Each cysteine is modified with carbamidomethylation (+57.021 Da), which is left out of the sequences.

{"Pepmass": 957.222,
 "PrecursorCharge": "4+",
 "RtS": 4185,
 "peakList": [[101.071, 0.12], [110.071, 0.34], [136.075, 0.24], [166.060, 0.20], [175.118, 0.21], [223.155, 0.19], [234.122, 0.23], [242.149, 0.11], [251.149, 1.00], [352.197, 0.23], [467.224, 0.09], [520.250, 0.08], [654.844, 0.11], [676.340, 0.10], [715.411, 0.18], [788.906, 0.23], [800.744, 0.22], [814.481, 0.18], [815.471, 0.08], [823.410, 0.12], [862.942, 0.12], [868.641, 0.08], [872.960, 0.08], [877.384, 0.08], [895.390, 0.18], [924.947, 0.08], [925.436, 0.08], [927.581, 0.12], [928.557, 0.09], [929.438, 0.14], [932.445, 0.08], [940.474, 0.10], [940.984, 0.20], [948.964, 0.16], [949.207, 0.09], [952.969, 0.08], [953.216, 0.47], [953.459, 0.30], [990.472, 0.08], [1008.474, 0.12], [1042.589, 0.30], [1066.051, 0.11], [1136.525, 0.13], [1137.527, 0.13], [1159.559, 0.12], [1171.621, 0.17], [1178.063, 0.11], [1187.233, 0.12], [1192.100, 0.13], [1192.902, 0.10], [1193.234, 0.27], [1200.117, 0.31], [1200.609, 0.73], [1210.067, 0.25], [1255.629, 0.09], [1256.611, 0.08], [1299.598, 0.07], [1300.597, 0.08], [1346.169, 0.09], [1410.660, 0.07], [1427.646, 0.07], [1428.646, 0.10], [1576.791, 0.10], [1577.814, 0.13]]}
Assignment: LHTN[Deamidated]GNQELQYQPGDHLGVFPGNHEDLVNALIER
Match probability: 70%
Other contenders: LHTNGN[Deamidated]QELQYQPGDHLGVFPGNHEDLVNALIER 15%; LHTNGNQ[Deamidated]ELQYQPGDHLGVFPGNHEDLVNALIER 10%
Peak assignments (best match): y1 (175.118), y6 (715.411), y7 (814.481), y8 (927.581), y9 (1042.589), y10 (1171.621), y11++ (654.844), y14 (1576.791), y14++ (788.906), y17++ (940.474), y22++ (1200.117), b2 (251.149), b3 (352.197), b4 (467.224), b4++ (234.122), b8 (895.390), b9 (1008.474), b10 (1136.525), b11 (1299.598), b12 (1427.646), y23-NH3++ (1255.629), b8-H2O (877.384), b9-H2O (990.472), a2 (223.155), prec-NH3++++ (952.969), internal LQ (242.149), internal PGDHL (520.250), immonium Q (101.071), immonium H (110.071), immonium Y (136.075), y7 iso1 (815.471), y17++ iso1 (940.984), b10 iso1 (1137.527), y22++ iso1 (1200.609), b11 iso1 (1300.597), b12 iso1 (1428.646), y14 iso1 (1577.814)

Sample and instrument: The study's record names Mus musculus and Rattus norvegicus. Sample details: material: brain plasma membrane-enriched fraction; genotype: TRPC1 knockout; treatment: affinity purification with anti-TRPC1 antibodies (1A+1B); extract: solubilised in ComplexioLyte CL-91. The peptides result from digestion with trypsin.